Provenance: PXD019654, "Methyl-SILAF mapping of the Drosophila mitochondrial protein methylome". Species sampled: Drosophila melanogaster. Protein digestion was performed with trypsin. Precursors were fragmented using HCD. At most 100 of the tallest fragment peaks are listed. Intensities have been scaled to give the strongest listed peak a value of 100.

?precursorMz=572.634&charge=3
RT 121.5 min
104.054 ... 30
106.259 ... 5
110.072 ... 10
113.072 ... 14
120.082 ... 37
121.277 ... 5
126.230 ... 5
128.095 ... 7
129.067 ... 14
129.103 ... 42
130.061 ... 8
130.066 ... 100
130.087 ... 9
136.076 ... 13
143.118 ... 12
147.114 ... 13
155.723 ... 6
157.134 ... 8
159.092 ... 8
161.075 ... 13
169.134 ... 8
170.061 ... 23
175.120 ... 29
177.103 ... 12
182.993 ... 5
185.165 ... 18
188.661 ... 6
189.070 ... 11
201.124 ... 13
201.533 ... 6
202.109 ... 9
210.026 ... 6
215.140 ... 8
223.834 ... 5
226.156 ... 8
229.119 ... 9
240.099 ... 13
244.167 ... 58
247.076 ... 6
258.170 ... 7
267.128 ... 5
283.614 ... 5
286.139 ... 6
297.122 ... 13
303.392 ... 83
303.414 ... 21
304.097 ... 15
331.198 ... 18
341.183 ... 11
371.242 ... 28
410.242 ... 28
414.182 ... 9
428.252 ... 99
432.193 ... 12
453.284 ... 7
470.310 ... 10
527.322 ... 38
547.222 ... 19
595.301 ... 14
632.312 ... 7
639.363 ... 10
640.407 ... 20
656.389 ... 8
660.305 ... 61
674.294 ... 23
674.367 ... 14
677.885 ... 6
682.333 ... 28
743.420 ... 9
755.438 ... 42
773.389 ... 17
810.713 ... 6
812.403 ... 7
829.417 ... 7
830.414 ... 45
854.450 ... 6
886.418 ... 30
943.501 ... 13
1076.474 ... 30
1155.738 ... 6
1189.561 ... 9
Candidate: KGMN[Deamidated]DLLGMDLVPSPK (fairly high)
Mods: deamidation on N4; Formula: C74H126N18O24S2; Monoisotopic mass: 1714.8634 Da; Bonds covered: 12 of 15; Protein's organism: Drosophila melanogaster
Fragment annotation: 147.114 y(1) | 244.167 y(2) | 331.198 y(3) | 428.252 y(4) | 527.322 y(5) | 640.407 y(6) | 755.438 y(7) | 943.501 y(9) | 432.193 b(4) | 547.222 b(5) | 660.305 b(6) | 773.389 b(7) | 830.414 b(8) | 1076.474 b(10) | 1189.561 b(11) | 129.103 y(1)-H2O | 130.087 y(1)-NH3 | 226.156 y(2)-H2O | 410.242 y(4)-H2O | 414.182 b(4)-H2O | 812.403 b(8)-H2O | 632.312 a(6) | 304.097 internal GMN[Deamidated] | 104.054 M immonium